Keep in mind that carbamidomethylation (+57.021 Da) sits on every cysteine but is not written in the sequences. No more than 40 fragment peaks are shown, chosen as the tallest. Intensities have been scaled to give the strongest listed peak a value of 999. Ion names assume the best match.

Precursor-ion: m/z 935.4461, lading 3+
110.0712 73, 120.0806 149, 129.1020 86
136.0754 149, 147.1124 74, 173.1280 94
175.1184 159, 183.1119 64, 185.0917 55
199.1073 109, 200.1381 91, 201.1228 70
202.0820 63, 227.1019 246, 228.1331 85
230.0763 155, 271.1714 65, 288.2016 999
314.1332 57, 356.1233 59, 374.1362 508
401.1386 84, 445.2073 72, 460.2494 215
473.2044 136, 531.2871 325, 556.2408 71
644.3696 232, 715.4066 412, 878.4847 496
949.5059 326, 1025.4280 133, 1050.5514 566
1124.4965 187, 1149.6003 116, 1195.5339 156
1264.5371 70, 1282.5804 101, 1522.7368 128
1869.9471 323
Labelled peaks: {"110.0712": "immonium H", "120.0806": "immonium F", "136.0754": "immonium Y", "173.1280": "internal-VT-CO", "175.1184": "y1+", "183.1119": "internal-VT-H2O", "185.0917": "internal-SP", "199.1073": "internal-PE-CO", "201.1228": "internal-VT", "202.0820": "a2+", "227.1019": "internal-PE", "230.0763": "b2+", "271.1714": "y2-NH3+", "288.2016": "y2+", "314.1332": "internal-SPE", "356.1233": "internal-PEM(ox)-H2O", "374.1362": "internal-PEM(ox)", "401.1386": "b4+", "460.2494": "y4+", "473.2044": "internal-PEM(ox)V", "531.2871": "y5+", "644.3696": "y6+", "715.4066": "y7+", "949.5059": "y9+", "1025.4280": "b10+", "1050.5514": "y10+", "1124.4965": "b11+", "1195.5339": "b12+", "1282.5804": "b13+", "1522.7368": "y14+"}
Best match: NDGNPATHAFVASPEM(ox)VTAYAIAGDLR
Posterior probability: 99%
Molecular formula: C121H186N34O41S
Precursor error: -2.5 ppm
Intensity explained: 80%
Cleavages seen: 14 of 26
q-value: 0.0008
From protein: Aconitate hydratase, mitochondrial (DASC09_030410, A0AAV5QMB7)
Protein positions: 482-508
Neutral mass: 2803.316 Da
Order not fixed by the main ion series: N1-D2, G3-N4, P5-F10, P14-V17, A19-Y20, G24-D25

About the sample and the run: The peptides result from digestion with trypsin. Note that the instrument was Q Exactive. Peaks come from MaxQuant's processed lists, in which most multiply charged fragments are given as 1+.